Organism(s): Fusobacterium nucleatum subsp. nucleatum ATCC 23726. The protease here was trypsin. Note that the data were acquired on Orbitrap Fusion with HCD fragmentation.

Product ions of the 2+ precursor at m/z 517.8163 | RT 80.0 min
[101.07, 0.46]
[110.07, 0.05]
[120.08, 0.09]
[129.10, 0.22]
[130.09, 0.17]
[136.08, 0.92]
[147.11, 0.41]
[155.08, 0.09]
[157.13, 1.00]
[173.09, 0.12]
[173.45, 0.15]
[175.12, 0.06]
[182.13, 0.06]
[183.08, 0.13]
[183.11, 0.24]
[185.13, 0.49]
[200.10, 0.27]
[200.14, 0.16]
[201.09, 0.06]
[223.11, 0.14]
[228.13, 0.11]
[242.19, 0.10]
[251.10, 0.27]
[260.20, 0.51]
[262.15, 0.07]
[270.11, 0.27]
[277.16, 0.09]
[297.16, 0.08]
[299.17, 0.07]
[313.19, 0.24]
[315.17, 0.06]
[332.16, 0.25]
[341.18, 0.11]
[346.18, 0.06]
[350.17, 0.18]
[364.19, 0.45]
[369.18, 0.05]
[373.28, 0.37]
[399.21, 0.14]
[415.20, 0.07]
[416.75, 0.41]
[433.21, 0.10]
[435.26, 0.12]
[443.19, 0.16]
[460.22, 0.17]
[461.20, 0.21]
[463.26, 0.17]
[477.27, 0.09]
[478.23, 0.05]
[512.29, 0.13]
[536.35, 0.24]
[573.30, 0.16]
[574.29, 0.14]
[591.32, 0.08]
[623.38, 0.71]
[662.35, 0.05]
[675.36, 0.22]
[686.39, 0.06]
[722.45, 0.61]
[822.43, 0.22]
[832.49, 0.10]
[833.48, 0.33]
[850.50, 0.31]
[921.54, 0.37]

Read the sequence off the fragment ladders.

Precursor record: m/z 517.8163 | charge 2+ | neutral mass 1033.618 Da.

y series, reading in from the C-terminus, initial value water plus a proton (19.018):
y1 147.11: +128.09 = K
y2 260.20: +113.09 = L/I
y3 373.28: +113.08 = L/I
y4 536.35: +163.07 = Y
y5 623.38: +87.03 = S
y6 722.45: +99.07 = V
y7 850.50: +128.05 = Q
y8 921.54: +71.04 = A
Last y -> MH+ (whole peptide): 113.09 = L/I

b ladder (N-terminus first), start = proton (1.007):
b2 185.13: +184.12 = perhaps A + L/I (order unknown)
b3 313.19: +128.06 = Q
b 662.35: +349.16 = perhaps W + Y (order unknown)
MH+ - H2O - last b ion: 354.26 = a stretch that the mass alone does not identify

Matched to LAQVSYLLK, 1033.617 Da calc. Telling L from I takes more than these masses.

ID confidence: very strong, 99%
Ions assigned: 147.11 is y1; 260.20 is y2; 373.28 is y3; 536.35 is y4; 623.38 is y5; 722.45 is y6; 850.50 is y7; 921.54 is y8; 185.13 is b2; 313.19 is b3; 662.35 is b6; 129.10 is y1-H2O; 130.09 is y1-NH3; 242.19 is y2-H2O; 832.49 is y7-H2O; 833.48 is y7-NH3; 416.75 is y7-H2O 2+; 157.13 is a2; 200.10 is int(AQ); 200.14 is int(QV-CO); 223.11 is int(SY-CO); 228.13 is int(QV); 251.10 is int(SY); 277.16 is int(YL); 297.16 is int(QVS-H2O); 299.17 is int(AQV); 315.17 is int(QVS); 332.16 is int(VSY-H2O); 346.18 is int(SYL-H2O); 350.17 is int(VSY); 364.19 is int(SYL); 463.26 is int(VSYL); 477.27 is int(SYLL); 478.23 is int(QVSY); 101.07 is immonium Q; 136.08 is immonium Y